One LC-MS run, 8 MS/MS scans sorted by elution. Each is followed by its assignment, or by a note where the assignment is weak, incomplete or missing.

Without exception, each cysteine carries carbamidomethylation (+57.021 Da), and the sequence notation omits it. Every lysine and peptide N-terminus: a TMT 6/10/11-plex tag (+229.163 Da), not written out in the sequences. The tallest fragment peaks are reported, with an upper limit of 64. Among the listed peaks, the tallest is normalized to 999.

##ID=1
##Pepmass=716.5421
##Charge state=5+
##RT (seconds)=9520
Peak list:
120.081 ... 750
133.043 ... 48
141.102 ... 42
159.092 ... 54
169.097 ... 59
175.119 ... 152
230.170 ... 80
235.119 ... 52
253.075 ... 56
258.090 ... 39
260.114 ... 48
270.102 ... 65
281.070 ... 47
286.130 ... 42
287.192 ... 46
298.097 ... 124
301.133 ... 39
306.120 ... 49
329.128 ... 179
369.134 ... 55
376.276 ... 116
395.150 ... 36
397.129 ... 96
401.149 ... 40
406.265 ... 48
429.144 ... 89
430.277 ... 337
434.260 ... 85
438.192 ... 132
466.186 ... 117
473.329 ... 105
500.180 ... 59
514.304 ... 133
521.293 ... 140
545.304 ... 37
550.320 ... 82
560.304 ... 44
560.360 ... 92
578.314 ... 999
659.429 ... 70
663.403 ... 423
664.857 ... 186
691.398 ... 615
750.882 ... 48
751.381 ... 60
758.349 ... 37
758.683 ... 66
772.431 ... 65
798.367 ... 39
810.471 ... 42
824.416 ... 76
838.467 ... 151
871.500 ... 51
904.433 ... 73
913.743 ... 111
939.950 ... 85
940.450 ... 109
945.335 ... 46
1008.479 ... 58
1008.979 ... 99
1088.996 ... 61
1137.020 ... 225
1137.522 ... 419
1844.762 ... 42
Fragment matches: 175.119 = y1; 430.277 = y4; 545.304 = y5; 772.431 = y7; 871.500 = y8; 514.304 = y9^2; 664.857 = y11^2; 750.882 = y13^2; 824.416 = y14^2; 904.433 = y15^2; 939.950 = y16^2; 1008.479 = y17^2; 1137.020 = y19^2; 758.349 = y19^3; 287.192 = b1; 434.260 = b2; 521.293 = b3; 578.314 = b4; 691.398 = b5; 838.467 = b6; 560.304 = b4-H2O; 406.265 = a2; 550.320 = a4; 663.403 = a5; 810.471 = a6; 141.102 = int. PA-CO; 169.097 = int. PA; 235.119 = int. HP; 258.090 = int. PC; 270.102 = int. CH-CO; 298.097 = int. CH; 329.128 = int. PAC; 369.134 = int. ACH; 395.150 = int. CHP; 466.186 = int. PACH; 120.081 = F immonium; 133.043 = C(cam) immonium; 159.092 = W immonium; 230.170 = whole tag; 751.381 = y13^2 isotope; 758.683 = y19^3 isotope; 940.450 = y16^2 isotope; 1008.979 = y17^2 isotope; 1137.522 = y19^2 isotope
Proposed peptide: GFSGIFPACHPCHACFGDWDRVVQDLAAR isolated at M+3
Confidence: firm
Elemental formula: C155[13C]4H232N45[15N]O43S3 | Protein: Laminin subunit beta-2 (LAMB2, P55268) | Order not shown by the fragments: P7-H10, P11-C12, G17-D18, W19-D20, V23-Q24, L26-A28

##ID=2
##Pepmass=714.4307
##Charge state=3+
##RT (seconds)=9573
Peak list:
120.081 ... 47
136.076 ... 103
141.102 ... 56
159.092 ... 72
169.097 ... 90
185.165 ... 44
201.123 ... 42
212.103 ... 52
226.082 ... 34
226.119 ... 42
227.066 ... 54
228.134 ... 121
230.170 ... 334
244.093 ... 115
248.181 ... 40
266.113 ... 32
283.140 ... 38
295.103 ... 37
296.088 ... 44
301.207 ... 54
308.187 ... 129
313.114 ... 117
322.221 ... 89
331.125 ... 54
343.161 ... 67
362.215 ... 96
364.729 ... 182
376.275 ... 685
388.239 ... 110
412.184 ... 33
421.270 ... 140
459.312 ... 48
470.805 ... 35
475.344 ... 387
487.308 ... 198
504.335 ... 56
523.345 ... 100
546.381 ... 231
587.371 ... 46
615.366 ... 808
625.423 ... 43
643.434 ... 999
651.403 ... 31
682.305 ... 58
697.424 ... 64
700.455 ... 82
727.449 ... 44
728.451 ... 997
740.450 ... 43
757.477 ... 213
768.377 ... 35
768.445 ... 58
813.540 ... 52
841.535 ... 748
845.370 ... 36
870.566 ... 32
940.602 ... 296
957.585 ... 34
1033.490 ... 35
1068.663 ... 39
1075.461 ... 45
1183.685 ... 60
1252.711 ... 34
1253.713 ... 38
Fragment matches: 376.275 = y1; 475.344 = y2; 546.381 = y3; 643.434 = y4; 322.221 = y4^2; 757.477 = y5; 870.566 = y6; 957.585 = y7; 301.207 = b1; 388.239 = b2; 487.308 = b3; 615.366 = b4; 728.451 = b5; 841.535 = b6; 940.602 = b7; 1068.663 = b8; 1183.685 = b9; 625.423 = y4-H2O; 740.450 = y5-NH3; 1252.711 = b10-H2O; 459.312 = a3; 587.371 = a4; 700.455 = a5; 813.540 = a6; 141.102 = int. PA-CO; 169.097 = int. PA; 201.123 = int. SL; 212.103 = int. NP; 228.134 = int. VQ; 244.093 = int. QD; 283.140 = int. NPA; 313.114 = int. QDS-H2O; 331.125 = int. QDS; 343.161 = int. VQD; 230.170 = whole tag; 1253.713 = b10-H2O isotope
Proposed peptide: ASVQLLVQDSLNPAVK isolated at M+1
Confidence: firm
Elemental formula: C90[13C]8H168N22[15N]2O28 | Protein: Integrin alpha-IIb (ITGA2B, P08514) | Order not shown by the fragments: none

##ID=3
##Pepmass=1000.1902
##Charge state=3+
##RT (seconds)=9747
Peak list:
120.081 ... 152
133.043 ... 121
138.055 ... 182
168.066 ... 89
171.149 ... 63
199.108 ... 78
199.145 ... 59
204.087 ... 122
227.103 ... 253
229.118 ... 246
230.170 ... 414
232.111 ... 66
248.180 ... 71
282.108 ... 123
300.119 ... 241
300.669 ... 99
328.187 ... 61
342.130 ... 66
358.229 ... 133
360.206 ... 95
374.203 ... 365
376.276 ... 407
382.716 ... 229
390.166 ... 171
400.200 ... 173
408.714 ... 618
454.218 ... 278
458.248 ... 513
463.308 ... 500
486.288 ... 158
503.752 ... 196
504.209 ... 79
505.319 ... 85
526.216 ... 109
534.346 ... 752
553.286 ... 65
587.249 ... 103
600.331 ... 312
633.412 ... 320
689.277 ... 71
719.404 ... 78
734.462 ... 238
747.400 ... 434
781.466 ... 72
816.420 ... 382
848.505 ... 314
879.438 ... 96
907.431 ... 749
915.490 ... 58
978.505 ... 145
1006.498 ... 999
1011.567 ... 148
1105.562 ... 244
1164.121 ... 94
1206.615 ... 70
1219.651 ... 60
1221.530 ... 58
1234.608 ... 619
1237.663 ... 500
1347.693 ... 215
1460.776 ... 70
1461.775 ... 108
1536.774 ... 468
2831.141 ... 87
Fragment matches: 376.276 = y1; 463.308 = y2; 534.346 = y3; 633.412 = y4; 734.462 = y5; 848.505 = y6; 1011.567 = y7; 1237.663 = y9; 1536.774 = y12; 358.229 = b1; 486.288 = b2; 600.331 = b3; 747.400 = b4; 907.431 = b5; 1006.498 = b6; 1105.562 = b7; 1234.608 = b8; 1347.693 = b9; 1460.776 = b10; 1219.651 = y9-H2O; 719.404 = a4; 879.438 = a5; 978.505 = a6; 1206.615 = a8; 171.149 = int. VV-CO; 199.108 = int. PE-CO; 199.145 = int. VV; 227.103 = int. PE; 229.118 = int. VE; 282.108 = int. PSD-H2O; 300.119 = int. PSD; 328.187 = int. VVE; 342.130 = int. DPE; 390.166 = int. PEY; 504.209 = int. PEYN; 526.216 = int. PSDPE; 689.277 = int. PSDPEY; 120.081 = F immonium; 133.043 = C(cam) immonium; 230.170 = whole tag; 1461.775 = b10 isotope
Proposed peptide: QQNFCVVELLPSDPEYNTVASK isolated at M+2
Confidence: firm
Elemental formula: C127[13C]8H212N30[15N]2O42S | Protein: Protein mono-ADP-ribosyltransferase PARP14 (PARP14, Q460N5) | Order not shown by the fragments: P11-D13, P14-E15

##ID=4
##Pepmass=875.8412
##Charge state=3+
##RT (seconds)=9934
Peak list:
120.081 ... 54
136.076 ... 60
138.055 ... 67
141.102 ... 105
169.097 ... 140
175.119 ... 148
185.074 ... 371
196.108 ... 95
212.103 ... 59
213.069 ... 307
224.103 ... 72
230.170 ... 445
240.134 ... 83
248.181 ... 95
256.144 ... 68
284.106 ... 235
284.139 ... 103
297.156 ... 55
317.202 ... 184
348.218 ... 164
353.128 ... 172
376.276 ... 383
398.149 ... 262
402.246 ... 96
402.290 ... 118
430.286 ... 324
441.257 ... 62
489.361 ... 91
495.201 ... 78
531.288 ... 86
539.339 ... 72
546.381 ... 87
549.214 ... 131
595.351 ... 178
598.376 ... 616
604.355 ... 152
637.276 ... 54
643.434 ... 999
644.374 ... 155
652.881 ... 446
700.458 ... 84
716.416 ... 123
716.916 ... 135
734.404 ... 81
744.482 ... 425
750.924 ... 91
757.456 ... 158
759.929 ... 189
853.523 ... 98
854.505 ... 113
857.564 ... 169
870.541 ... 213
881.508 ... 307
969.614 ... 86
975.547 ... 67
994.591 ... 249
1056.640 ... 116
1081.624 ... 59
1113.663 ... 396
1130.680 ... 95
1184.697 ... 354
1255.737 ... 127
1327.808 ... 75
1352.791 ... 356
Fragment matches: 376.276 = y1; 489.361 = y2; 546.381 = y3; 643.434 = y4; 744.482 = y5; 857.564 = y6; 1130.680 = y8; 317.202 = b1; 430.286 = b2; 598.376 = b4; 881.508 = b6; 994.591 = b7; 1081.624 = b8; 402.290 = a2; 854.505 = precursor-CH4SO^3; 230.170 = whole tag
Proposed peptide: SLPAPWLSM[Oxidation]APVSWITPGLK
Confidence: fair
Runners-up: SLPAPWLSMAP[Oxidation]VSWITPGLK - speculative
These differ only in where the modification sits.
Protein: Alpha-1B-glycoprotein (A1BG, P04217)

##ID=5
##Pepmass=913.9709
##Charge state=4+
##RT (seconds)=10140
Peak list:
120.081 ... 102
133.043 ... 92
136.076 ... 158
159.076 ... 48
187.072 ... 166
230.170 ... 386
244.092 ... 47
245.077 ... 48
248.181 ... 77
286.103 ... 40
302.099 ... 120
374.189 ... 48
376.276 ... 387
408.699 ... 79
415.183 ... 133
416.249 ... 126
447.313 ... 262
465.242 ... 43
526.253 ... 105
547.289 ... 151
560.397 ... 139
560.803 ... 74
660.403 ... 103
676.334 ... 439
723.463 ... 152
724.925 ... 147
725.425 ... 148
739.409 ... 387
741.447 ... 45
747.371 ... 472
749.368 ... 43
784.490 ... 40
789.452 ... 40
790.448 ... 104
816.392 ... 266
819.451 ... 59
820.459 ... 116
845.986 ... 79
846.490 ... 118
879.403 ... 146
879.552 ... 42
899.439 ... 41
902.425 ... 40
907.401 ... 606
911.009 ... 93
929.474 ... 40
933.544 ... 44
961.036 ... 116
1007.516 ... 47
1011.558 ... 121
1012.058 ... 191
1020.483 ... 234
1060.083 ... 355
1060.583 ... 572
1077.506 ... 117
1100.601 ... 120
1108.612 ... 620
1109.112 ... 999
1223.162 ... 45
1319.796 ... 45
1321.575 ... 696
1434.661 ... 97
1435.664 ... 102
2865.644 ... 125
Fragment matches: 376.276 = y1; 447.313 = y2; 560.397 = y3; 723.463 = y4; 879.552 = y6; 1319.796 = y10; 660.403 = y10^2; 724.925 = y11^2; 789.452 = y12^2; 845.986 = y13^2; 961.036 = y15^2; 1011.558 = y16^2; 1060.083 = y17^2; 1108.612 = y18^2; 739.409 = y18^3; 416.249 = b1; 547.289 = b2; 676.334 = b3; 747.371 = b4; 907.401 = b5; 1020.483 = b6; 1077.506 = b7; 1321.575 = b9; 1434.661 = b10; 879.403 = a5; 159.076 = int. GE-CO; 187.072 = int. GE; 245.077 = int. ED; 302.099 = int. GED; 415.183 = int. LGED; 526.253 = int. PPTTE; 133.043 = C(cam) immonium; 136.076 = Y immonium; 230.170 = whole tag; 725.425 = y11^2 isotope; 846.490 = y13^2 isotope; 1012.058 = y16^2 isotope; 1060.583 = y17^2 isotope; 1109.112 = y18^2 isotope; 1435.664 = b10 isotope
Proposed peptide: WMEACLGEDLPPTTELEEGLRNGVYLAK isolated at M+3
Confidence: firm
Elemental formula: C156[13C]8H259N37[15N]2O50S2 | Protein: Ras GTPase-activating-like protein IQGAP1 (IQGAP1, P46940) | Order not shown by the fragments: E8-D9, T14-E15, G19-N22, G23-V24

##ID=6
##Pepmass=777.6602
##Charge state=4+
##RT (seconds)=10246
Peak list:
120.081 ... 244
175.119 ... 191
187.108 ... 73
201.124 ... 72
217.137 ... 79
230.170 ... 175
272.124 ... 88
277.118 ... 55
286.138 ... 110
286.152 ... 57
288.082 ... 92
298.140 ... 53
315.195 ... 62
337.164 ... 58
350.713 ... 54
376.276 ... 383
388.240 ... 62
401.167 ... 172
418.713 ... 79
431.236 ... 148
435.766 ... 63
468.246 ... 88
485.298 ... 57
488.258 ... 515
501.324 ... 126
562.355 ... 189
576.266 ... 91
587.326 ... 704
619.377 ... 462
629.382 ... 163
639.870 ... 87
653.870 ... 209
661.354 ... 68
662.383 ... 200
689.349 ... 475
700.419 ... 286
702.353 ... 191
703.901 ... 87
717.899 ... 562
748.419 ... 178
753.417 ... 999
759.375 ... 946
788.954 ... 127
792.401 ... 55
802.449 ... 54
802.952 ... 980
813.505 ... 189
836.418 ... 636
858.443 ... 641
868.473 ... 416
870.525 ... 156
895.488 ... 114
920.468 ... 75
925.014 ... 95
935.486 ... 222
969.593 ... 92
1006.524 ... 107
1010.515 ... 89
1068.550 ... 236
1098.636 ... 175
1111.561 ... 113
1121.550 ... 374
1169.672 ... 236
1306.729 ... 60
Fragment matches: 175.119 = y1; 431.236 = y4; 488.258 = y5; 587.326 = y6; 702.353 = y7; 759.375 = y8; 858.443 = y9; 388.240 = b2; 501.324 = b3; 629.382 = b4; 700.419 = b5; 813.505 = b6; 870.525 = b7; 969.593 = b8; 1098.636 = b9; 1169.672 = b10; 1306.729 = b11; 653.870 = b11^2; 717.899 = b12^2; 753.417 = b13^2; 802.952 = b14^2; 868.473 = b15^2; 925.014 = b16^2; 1068.550 = b19^2; 286.152 = y2-NH3; 792.401 = y16-H2O^2; 272.124 = int. VGD; 286.138 = int. GVE; 288.082 = int. GDD; 337.164 = int. AHQ; 401.167 = int. IGDD; 230.170 = whole tag
Proposed peptide: SALQAIGVEAHQAVMIGDDIVGDVGGAQR isolated at M+1
Confidence: firm
Elemental formula: C129[13C]4H221N38[15N]O44S | Protein: Phospholysine phosphohistidine inorganic pyrophosphate phosphatase (LHPP, Q9H008) | Order not shown by the fragments: S1-A2, G17-D19, G26-Q28

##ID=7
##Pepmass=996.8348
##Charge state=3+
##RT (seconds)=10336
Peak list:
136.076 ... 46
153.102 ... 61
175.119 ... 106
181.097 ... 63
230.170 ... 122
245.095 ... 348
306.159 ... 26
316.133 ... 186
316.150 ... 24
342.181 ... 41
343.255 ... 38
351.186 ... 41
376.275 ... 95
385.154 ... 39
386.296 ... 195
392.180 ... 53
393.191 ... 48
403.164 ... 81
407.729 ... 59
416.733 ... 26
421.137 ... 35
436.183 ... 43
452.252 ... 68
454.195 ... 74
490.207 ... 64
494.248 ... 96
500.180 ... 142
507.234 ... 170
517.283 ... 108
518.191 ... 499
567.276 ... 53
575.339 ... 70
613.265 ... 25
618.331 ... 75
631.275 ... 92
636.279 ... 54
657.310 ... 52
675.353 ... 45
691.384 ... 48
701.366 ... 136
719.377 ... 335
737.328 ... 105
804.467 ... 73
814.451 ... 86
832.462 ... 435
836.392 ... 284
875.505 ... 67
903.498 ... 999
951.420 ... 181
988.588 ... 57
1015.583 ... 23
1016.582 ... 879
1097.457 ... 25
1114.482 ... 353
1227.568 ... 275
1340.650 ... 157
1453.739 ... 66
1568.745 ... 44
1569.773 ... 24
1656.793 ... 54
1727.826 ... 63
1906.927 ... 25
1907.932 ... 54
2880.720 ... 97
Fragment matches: 175.119 = y1; 306.159 = y2; 393.191 = y3; 507.234 = y4; 636.279 = y5; 737.328 = y6; 836.392 = y7; 951.420 = y8; 1114.482 = y9; 1227.568 = y10; 1340.650 = y11; 1453.739 = y12; 517.283 = b3; 618.331 = b4; 719.377 = b5; 832.462 = b6; 903.498 = b7; 1016.582 = b8; 490.207 = y4-NH3; 1097.457 = y9-NH3; 1906.927 = y17-CH4SO; 701.366 = b5-H2O; 814.451 = b6-H2O; 691.384 = a5; 804.467 = a6; 875.505 = a7; 988.588 = a8; 245.095 = int. PM[Oxidation]; 316.133 = int. PM[Oxidation]A; 316.150 = int. SDL; 392.180 = int. LYD; 403.164 = int. PM[Oxidation]AS; 421.137 = int. M[Oxidation]ASD; 518.191 = int. PM[Oxidation]ASD; 631.275 = int. PM[Oxidation]ASDL; 136.076 = Y immonium; 230.170 = whole tag; 1907.932 = y17-CH4SO isotope
Proposed peptide: GTETTLALPM[Oxidation]ASDLLLYDVTENSMR isolated at M+2
Confidence: good
Runners-up: GTETTLALP[Oxidation]MASDLLLYDVTENSMR isolated at M+2 - speculative
These differ only in where the modification sits.
Elemental formula: C125[13C]4H213N30[15N]O45S2 | Protein: Collagen alpha-1(XIV) chain (COL14A1, Q05707) | Order not shown by the fragments: G1-E3, P9-D13

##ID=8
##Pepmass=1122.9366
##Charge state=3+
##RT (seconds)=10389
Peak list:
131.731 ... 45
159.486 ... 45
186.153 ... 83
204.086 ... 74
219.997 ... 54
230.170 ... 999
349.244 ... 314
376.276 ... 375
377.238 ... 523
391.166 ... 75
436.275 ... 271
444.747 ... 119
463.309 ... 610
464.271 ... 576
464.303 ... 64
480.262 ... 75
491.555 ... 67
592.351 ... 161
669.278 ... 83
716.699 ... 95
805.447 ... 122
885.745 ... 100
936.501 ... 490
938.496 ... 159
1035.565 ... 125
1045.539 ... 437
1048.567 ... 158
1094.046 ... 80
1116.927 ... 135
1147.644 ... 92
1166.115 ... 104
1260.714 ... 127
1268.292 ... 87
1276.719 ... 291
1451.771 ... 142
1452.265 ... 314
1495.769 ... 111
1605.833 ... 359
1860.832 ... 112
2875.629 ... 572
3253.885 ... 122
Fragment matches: 376.276 = y1; 463.309 = y2; 592.351 = y3; 936.501 = y6; 1035.565 = y7; 1276.719 = y9; 1605.833 = y12; 1451.771 = y25^2; 377.238 = b1; 464.271 = b2; 805.447 = b5; 1048.567 = b8; 1147.644 = b9; 1260.714 = b10; 938.496 = b16^2; 1045.539 = b18^2; 1166.115 = b20^2; 1452.265 = b25^2; 1495.769 = b26^2; 349.244 = a1; 436.275 = a2; 1116.927 = precursor-NH3^3; 230.170 = whole tag
Proposed peptide: FSPLMTAAVLGTRGEDVDQLVACIESK isolated at M+1
Confidence: firm
Elemental formula: C141[13C]8H247N35[15N]2O46S2 | Protein: Pyridoxal-dependent decarboxylase domain-containing protein 1 (PDXDC1, Q6P996) | Order not shown by the fragments: P3-M5, T6-A8, G11-E15, V17-D18, Q19-L20, A22-I24

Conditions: Material from Homo sapiens was analysed. Cryo-pulverized tissue lysed in 8 M urea, reduced, alkylated, LysC/trypsin digested, TMT 10-plex labelled, high-pH reversed-phase fractionated (24 fractions), nanoLC C18 50 cm, 180 min gradient, Q Exactive DDA HCD. Sample conditions: material: lung tissue; clinical group: never-smoker lung adenocarcinoma without EGFR or ALK alteration; extract: tryptic peptides, high-pH reversed-phase fraction, global proteome; fraction: 10. The protease here was trypsin. Which instrument and fragmentation? Q Exactive and HCD.